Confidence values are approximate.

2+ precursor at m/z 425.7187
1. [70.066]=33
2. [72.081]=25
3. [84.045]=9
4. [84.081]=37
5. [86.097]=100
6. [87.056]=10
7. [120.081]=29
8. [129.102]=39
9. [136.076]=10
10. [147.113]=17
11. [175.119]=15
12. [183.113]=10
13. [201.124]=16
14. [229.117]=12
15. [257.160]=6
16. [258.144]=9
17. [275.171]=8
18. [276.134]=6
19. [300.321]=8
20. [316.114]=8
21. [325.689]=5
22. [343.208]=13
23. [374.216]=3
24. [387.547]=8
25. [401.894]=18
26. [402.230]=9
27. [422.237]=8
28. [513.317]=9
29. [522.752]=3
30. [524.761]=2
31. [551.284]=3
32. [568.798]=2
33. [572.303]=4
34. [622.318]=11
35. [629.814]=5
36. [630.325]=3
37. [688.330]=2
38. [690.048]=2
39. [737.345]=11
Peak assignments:
147.113,y1+ +K
275.171,y2+ +Q
422.237,y3+ +F
551.284,y4+ +E
622.318,y5+ +A
737.345,y6+ +D
229.117,b2+ +ID
129.102,y1-H2O+
257.160,y2-H2O+
258.144,y2-NH3+
201.124,a2+
276.134,internal FQ
316.114,internal DAE
84.045,immonium E-H2O
84.081,immonium K-NH3
86.097,immonium L/I
120.081,immonium F
Ranked matches:
  IDAEFQK, 85%
  LDAEFQK, 10%
Calculated monoisotopic mass: 849.4232 Da
Precursor mass error: -0.5 ppm
Matched intensity: 62%
Stretches of unproven order: none

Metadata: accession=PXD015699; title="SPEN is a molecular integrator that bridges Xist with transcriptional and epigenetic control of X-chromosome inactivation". The sample originates from Mus musculus. Sample conditions: material: nuclear extract; extract: GFP-trap immunoprecipitate. Digestion enzyme: trypsin. The instrument was Q Exactive HF-X, and the fragmentation method was HCD.